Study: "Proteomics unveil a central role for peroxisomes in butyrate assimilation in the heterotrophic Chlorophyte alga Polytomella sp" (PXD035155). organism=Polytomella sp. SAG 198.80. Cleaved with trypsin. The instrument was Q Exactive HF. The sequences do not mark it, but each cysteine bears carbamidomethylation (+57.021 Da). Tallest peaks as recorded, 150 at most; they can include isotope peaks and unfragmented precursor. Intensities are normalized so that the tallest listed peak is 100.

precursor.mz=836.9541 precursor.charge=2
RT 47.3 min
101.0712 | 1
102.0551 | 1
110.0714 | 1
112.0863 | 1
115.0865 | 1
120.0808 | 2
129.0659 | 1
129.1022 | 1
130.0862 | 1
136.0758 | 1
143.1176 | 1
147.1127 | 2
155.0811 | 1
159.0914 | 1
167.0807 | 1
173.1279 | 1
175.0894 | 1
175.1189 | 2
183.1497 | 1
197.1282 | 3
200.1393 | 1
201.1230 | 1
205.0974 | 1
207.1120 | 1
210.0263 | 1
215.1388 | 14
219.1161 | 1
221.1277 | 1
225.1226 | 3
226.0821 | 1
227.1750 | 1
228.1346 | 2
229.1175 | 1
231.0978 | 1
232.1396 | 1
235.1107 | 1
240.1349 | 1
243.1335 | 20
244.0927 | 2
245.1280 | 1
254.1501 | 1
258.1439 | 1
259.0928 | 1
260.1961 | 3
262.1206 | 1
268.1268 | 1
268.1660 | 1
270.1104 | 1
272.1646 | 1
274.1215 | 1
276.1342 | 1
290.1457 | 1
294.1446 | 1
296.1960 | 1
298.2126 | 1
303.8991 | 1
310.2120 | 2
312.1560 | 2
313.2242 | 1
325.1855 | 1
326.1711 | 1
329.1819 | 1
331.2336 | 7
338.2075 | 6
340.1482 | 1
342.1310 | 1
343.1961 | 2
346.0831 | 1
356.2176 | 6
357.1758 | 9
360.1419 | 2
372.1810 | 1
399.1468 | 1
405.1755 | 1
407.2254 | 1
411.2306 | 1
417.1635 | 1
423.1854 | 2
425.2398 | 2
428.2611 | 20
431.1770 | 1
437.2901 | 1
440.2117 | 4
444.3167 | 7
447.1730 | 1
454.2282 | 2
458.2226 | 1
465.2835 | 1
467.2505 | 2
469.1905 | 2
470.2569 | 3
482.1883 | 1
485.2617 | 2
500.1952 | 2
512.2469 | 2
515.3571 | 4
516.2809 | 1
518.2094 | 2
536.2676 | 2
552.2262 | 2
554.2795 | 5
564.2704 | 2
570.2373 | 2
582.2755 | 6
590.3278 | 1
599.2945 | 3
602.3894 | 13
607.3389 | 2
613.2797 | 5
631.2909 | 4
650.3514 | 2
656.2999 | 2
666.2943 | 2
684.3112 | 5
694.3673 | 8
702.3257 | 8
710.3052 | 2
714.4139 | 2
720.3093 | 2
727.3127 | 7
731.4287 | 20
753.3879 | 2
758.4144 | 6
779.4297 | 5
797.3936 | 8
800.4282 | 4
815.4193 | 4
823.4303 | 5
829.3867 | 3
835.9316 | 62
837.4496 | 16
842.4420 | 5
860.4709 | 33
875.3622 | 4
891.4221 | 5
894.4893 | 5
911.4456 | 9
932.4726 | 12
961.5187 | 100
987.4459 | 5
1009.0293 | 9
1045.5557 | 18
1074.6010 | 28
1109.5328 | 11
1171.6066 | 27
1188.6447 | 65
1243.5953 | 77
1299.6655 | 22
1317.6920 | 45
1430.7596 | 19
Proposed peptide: ELLENLTEESALALK
Match confidence: near certain
Molecular formula: C73H125N17O27; Theoretical neutral mass: 1671.8931 Da; Explained intensity: 51%; Cleavages seen: 13 of 14; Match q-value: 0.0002; Source protein: glycine--tRNA ligase (PPAR00522_LOCUS5943, A0A7S0YAM2); Measured neutral mass: 1671.894 Da; Order taken from the database: E1-L2
Peak identities: 147.1127 is y1 +K | 260.1961 is y2 +L | 331.2336 is y3 +A | 444.3167 is y4 +L | 515.3571 is y5 +A | 602.3894 is y6 +S | 731.4287 is y7 +E | 860.4709 is y8 +E | 961.5187 is y9 +T | 1074.6010 is y10 +L | 1188.6447 is y11 +N | 1317.6920 is y12 +E | 1430.7596 is y13 +L | 243.1335 is b2 +EL | 356.2176 is b3 +L | 485.2617 is b4 +E | 129.1022 is y1-H2O | 130.0862 is y1-NH3 | 313.2242 is y3-H2O | 1299.6655 is y12-H2O | 225.1226 is b2-H2O | 338.2075 is b3-H2O | 467.2505 is b4-H2O | 582.2755 is b5-NH3 | 102.0551 is a1 | 215.1388 is a2 | 200.1393 is int(NL-CO) | 226.0821 is int(EN-H2O) | 227.1750 is int(LL) | 228.1346 is int(NL) | 231.0978 is int(TE) | 244.0927 is int(EN) | 259.0928 is int(EE) | 298.2126 is int(LAL) | 329.1819 is int(NLT) | 342.1310 is int(TEE-H2O) | 343.1961 is int(SALA) | 357.1758 is int(LEN) | 360.1419 is int(TEE) | 417.1635 is int(EESA) | 447.1730 is int(TEES) | 458.2226 is int(ENLT) | 470.2569 is int(LLEN)